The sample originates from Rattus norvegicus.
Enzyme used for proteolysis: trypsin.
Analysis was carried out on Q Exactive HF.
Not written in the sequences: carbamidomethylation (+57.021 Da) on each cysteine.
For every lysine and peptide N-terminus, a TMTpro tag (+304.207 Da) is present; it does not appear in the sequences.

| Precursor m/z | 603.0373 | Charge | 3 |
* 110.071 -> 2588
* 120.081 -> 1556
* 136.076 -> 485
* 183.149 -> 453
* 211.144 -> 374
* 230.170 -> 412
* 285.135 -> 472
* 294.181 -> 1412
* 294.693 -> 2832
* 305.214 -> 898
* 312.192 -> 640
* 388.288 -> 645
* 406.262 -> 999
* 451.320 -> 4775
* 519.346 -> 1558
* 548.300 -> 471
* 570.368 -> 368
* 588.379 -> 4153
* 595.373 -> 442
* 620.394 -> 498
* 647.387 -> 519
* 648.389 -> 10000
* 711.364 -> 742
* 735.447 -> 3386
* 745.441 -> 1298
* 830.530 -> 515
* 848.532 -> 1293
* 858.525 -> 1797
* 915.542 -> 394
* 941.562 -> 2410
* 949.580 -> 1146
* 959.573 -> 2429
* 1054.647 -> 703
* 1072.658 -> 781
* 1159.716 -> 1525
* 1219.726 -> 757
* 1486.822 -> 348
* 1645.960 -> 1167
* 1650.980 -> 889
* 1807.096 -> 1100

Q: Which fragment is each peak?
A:
* 451.32 = y1+ +K
* 588.38 = y2+ +H
* 294.69 = y2++
* 735.45 = y3+ +F
* 848.53 = y4+ +L
* 949.58 = y5+ +T
* 1159.72 = y7+ +PL
* 406.26 = b1+ +T
* 519.35 = b2+ +I
* 648.39 = b3+ +E
* 745.44 = b4+ +P
* 858.53 = b5+ +L
* 959.57 = b6+ +T
* 1072.66 = b7+ +L
* 1219.73 = b8+ +F
* 570.37 = y2-H2O+
* 941.56 = b6-H2O+
* 1054.65 = b7-H2O+
* 620.39 = a3+
* 830.53 = a5+
* 1807.10 = p+
* 183.15 = PL-CO internal
* 211.14 = PL internal
* 285.14 = FH internal
* 294.18 = PLT-H2O internal
* 312.19 = PLT internal
* 110.07 = immonium H
* 120.08 = immonium F
* 305.21 = tag ion

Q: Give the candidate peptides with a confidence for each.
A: TIEPLTLFHK, confident, 99%

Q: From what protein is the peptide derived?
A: Microtubule-associated protein 1A (Map1a, P34926), residues 183 to 192; the same sequence is also encoded elsewhere (other genes: 2).

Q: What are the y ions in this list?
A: y1, y2, y3, y4, y5 and y7.

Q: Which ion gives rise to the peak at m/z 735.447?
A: Assignment for m/z 735.447: y3+, i.e. the last 3 residues (FHK), charge 1+.